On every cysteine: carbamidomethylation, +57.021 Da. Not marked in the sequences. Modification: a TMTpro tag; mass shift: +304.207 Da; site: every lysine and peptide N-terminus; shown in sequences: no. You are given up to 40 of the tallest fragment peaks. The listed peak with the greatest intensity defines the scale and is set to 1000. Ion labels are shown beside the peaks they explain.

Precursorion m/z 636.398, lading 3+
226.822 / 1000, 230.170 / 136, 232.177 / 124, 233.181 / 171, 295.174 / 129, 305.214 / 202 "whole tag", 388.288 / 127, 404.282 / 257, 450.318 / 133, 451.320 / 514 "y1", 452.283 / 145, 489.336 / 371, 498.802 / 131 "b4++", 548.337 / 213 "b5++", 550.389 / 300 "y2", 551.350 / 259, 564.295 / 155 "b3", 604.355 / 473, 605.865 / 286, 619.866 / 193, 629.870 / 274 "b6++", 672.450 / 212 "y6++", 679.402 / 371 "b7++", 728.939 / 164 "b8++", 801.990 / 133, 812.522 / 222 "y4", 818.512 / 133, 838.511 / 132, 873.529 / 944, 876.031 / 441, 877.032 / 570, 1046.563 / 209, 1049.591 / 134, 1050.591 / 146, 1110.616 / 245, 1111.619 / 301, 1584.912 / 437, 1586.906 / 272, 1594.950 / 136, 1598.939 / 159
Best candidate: SGDKVYVVK
Reliability: 99%
Molecular formula: C69[13C]21H150N14[15N]6O23; Intensity explained: 25%; Bond coverage: 6 of 8; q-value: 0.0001; From protein: L-sorbosone dehydrogenase (sndH, Q6MP75); Taxon: Bdellovibrio bacteriovorus

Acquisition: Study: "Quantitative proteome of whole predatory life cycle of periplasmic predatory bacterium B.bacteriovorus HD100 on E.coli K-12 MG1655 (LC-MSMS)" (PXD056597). The analysed material came from Bdellovibrio bacteriovorus HD100. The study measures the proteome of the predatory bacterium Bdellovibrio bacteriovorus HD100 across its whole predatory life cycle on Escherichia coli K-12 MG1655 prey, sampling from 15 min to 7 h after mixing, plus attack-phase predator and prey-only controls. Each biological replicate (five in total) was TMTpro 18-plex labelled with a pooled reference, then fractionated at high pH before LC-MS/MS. Conditions of this sample: strain: HD100 and K-12 MG1655; material: cell pellet; genotype: wild type; medium: Ca/HEPES buffer. Protease for the digest: trypsin. MS used: Orbitrap Fusion Lumos.